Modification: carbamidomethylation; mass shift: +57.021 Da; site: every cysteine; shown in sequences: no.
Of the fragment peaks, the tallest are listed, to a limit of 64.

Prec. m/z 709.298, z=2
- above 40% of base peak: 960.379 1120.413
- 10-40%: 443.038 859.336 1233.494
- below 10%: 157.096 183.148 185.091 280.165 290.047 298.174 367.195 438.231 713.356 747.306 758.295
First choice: SPICTTCCAGYK
Confidence: 0.99
Competing matches: nothing close
Modified residues: only the fixed ones
Calculated mass: 1416.5836 Da
Fragment ions: 157.096 is a2 | 185.091 is b2 | 280.165 is b3-H2O | 298.174 is b3 | 367.195 is y3 | 438.231 is y4 | 758.295 is y6 | 859.336 is y7 | 960.379 is y8 | 1120.413 is y9 | 1233.494 is y10

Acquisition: The sample was digested using trypsin. Note that the instrument was Q Exactive.